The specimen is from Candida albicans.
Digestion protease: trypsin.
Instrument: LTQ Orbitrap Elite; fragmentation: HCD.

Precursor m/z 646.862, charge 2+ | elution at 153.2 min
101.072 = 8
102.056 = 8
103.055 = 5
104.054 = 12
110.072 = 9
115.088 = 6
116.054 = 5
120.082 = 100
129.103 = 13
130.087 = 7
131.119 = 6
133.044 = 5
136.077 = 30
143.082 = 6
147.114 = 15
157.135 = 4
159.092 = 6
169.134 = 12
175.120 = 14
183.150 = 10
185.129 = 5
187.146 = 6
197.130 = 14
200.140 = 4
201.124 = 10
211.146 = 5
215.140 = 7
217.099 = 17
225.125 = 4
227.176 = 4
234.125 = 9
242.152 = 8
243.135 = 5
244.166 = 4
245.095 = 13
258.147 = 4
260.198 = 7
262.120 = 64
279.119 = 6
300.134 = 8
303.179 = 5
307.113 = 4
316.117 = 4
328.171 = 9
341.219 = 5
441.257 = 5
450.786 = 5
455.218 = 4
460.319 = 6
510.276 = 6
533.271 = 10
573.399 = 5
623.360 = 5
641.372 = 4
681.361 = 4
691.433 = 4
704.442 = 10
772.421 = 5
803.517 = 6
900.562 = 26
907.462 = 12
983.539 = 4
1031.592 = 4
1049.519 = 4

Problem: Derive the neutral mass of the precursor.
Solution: From (m/z − 1.00728) × 2 we get 1291.709 Da.

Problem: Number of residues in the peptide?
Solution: Residues: 11.

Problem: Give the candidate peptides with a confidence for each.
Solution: FNMPVMLSLLK, 0.99

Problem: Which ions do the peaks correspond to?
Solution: {"104.05": "imm(M)", "120.08": "imm(F)", "129.10": "y1-H2O", "130.09": "y1-NH3", "147.11": "y1", "169.13": "internal-PV-CO", "197.13": "internal-PV", "201.12": "internal-LS", "227.18": "internal-LL", "234.13": "a2", "245.10": "b2-NH3", "260.20": "y2", "262.12": "b2", "328.17": "internal-MPV", "441.26": "internal-PVML", "450.79": "y8++", "460.32": "y4", "573.40": "y5", "641.37": "internal-PVMLSL", "704.44": "y6", "803.52": "y7", "900.56": "y8"}

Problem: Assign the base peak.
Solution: m/z 120.082 is labelled imm(F), which refers to the immonium ion of phenylalanine.